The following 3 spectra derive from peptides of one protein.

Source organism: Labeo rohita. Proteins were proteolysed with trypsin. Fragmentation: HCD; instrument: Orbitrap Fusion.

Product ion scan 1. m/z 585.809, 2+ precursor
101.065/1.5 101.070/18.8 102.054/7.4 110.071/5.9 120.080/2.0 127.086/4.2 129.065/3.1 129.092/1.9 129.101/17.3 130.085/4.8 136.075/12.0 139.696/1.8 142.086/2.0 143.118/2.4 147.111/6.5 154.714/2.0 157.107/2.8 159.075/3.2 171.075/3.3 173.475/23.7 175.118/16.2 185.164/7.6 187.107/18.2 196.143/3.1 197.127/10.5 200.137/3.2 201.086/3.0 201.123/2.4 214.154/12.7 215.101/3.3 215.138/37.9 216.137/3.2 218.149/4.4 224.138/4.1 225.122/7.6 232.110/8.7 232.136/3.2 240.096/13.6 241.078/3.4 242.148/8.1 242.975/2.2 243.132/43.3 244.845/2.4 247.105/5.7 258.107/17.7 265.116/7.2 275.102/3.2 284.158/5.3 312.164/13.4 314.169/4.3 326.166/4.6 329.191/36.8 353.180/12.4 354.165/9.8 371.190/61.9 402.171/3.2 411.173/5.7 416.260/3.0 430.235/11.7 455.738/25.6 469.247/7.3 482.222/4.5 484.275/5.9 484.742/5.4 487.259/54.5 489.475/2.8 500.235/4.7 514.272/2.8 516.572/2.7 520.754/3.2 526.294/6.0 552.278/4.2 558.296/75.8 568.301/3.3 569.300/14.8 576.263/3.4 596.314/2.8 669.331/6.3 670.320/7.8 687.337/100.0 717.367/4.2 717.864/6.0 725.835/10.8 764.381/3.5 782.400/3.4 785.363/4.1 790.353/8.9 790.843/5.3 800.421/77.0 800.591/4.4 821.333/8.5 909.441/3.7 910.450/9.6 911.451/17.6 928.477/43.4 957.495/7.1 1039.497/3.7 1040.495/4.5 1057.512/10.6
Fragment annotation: 175.118 y1; 232.136 y2; 329.191 y3; 430.235 y4; 487.259 y5; 558.296 y6; 687.337 y7; 800.421 y8; 928.477 y9; 1057.512 y10; 243.132 b2; 371.190 b3; 484.275 b4; 157.107 y1-H2O; 312.164 y3-NH3; 469.247 y5-H2O; 669.331 y7-H2O; 911.451 y9-NH3; 455.738 y9-H2O++; 1040.495 y10-NH3; 520.754 y10-NH3++; 225.122 b2-H2O; 353.180 b3-H2O; 354.165 b3-NH3; 215.138 a2; 129.065 int AG; 159.075 int GT; 201.086 int EA; 214.154 int QL-CO; 240.096 int EQ-H2O; 242.148 int QL; 258.107 int EQ; 314.169 int LEA; 500.235 int EQLE; 101.070 Q immonium; 102.054 E immonium
Leading candidate: IEQLEAGTPGR (confident)

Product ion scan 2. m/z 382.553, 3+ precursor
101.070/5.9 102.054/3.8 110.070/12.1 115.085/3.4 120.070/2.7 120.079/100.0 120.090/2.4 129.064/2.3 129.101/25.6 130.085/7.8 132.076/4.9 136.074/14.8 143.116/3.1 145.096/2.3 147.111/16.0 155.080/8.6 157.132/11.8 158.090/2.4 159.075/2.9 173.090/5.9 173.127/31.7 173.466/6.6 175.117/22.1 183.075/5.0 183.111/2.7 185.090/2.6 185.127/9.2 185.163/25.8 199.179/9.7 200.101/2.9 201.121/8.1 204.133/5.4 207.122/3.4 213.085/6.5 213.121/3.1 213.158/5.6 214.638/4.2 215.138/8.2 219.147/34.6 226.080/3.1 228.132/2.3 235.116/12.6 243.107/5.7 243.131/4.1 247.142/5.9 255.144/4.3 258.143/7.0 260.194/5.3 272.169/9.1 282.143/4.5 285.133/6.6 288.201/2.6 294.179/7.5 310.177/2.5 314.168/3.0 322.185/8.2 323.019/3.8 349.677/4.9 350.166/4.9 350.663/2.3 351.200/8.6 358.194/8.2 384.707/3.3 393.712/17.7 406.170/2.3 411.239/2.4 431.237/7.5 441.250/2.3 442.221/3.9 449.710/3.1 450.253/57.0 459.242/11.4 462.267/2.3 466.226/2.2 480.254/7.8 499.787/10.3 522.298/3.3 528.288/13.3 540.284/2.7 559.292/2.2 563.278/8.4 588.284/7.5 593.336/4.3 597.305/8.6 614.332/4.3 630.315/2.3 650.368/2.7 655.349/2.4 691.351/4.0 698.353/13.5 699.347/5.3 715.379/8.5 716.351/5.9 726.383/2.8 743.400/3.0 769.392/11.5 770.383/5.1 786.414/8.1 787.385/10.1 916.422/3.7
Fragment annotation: 175.117 y1; 272.169 y2; 214.638 y3++; 614.332 y5; 715.379 y6; 358.194 y6++; 786.414 y7; 393.712 y7++; 450.253 y8++; 499.787 y9++; 247.142 b2; 158.090 y1-NH3; 255.144 y2-NH3; 411.239 y3-NH3; 540.284 y4-NH3; 597.305 y5-NH3; 698.353 y6-NH3; 349.677 y6-NH3++; 769.392 y7-NH3; 384.707 y7-H2O++; 441.250 y8-H2O++; 219.147 a2; 145.096 int AT-CO; 155.080 int AT-H2O; 157.132 int LA-CO; 159.075 int TG; 173.090 int AT; 185.127 int LA; 185.163 int VL-CO; 213.158 int VL; 102.054 E immonium; 120.079 F immonium
Leading candidate: FVLATGERPR (confident)

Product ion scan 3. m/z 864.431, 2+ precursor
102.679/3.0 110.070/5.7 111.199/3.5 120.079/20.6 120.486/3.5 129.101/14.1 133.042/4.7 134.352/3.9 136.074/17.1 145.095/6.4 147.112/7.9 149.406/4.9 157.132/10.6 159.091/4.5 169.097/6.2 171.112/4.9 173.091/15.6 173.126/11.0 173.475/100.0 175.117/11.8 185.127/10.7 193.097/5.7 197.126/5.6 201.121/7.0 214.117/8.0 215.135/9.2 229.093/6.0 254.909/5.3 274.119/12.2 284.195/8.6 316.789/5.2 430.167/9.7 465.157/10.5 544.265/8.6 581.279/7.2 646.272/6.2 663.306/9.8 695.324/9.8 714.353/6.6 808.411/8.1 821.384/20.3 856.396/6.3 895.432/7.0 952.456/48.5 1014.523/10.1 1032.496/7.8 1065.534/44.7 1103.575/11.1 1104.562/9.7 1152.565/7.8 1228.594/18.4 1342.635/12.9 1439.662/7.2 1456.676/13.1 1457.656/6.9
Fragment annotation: 175.117 y1; 581.279 y4; 695.324 y5; 808.411 y6; 895.432 y7; 952.456 y8; 1065.534 y9; 1228.594 y10; 1342.635 y11; 1456.676 y12; 173.091 b2; 663.306 b6; 1439.662 y12-NH3; 646.272 b6-NH3; 145.095 a2; 136.074 Y immonium; 159.091 W immonium
Leading candidate: TAVNNYIGSLNWGYR (confident)

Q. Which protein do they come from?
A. thioredoxin-disulfide reductase (NADPH) (ROHU_016128, A0A498NL18).

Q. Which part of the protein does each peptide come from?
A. TAVNNYIGSLNWGYR (206-220), FVLATGERPR (262-271), IEQLEAGTPGR (361-371).

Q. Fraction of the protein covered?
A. Together they cover 36 out of 602 residues (6%).